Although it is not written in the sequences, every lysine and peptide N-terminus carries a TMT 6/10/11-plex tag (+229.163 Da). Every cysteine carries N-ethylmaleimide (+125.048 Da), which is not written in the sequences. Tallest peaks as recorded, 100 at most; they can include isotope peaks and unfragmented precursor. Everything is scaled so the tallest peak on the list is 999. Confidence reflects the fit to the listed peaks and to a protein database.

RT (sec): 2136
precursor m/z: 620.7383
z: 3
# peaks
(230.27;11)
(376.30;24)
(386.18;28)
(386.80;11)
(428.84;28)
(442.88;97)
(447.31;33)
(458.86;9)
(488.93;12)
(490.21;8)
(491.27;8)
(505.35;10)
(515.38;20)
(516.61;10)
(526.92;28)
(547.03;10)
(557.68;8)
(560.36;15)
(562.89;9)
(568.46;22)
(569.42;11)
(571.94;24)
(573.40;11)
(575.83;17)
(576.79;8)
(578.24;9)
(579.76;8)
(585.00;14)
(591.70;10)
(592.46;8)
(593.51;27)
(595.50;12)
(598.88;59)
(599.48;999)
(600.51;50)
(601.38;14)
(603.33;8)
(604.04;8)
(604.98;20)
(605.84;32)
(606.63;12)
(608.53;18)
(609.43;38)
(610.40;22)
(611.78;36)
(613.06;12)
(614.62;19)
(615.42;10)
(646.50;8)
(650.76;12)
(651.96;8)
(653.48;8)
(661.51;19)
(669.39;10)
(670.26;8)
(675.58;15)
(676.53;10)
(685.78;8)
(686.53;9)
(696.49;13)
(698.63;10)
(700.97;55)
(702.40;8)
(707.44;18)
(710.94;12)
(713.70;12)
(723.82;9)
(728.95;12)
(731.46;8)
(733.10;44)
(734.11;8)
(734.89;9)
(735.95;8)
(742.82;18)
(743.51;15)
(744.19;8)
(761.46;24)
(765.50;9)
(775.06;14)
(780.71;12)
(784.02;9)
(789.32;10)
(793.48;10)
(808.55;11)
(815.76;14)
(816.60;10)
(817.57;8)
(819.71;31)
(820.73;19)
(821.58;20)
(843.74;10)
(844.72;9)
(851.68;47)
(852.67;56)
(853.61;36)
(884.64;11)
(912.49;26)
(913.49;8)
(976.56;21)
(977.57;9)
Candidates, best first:
* ALKIPAM(+15.99)TIAK [90%]
PTMs: oxidation on M7 | Calculated mass: 1859.1887 Da | Mass error: +2.4 ppm | Intensity explained: 8% | Cleavages seen: 4 of 10 | From protein: 60 kDa heat shock protein, mitochondrial (Hspd1, P63038) | Position in protein: 471-481 | Taxon: Mus musculus | Measured neutral mass: 1859.193 Da | Residues whose order the peaks leave open: A1-I4, P5-A6, M7-I9
Interpreted peaks:
| m/z | ion |
|---|---|
| 442.88 | b4(2+) |
| 447.31 | y2 |
| 526.92 | b6(2+) |
| 376.30 | y1 |
| 976.56 | y7 |
| 977.57 | y7 M+1 |

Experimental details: The sample material stems from Mus musculus. Proteins were cut into peptides with trypsin. Instrument: LTQ Orbitrap Velos; fragmentation: CID. MS2 resolution: low (0.5 m/z tolerance).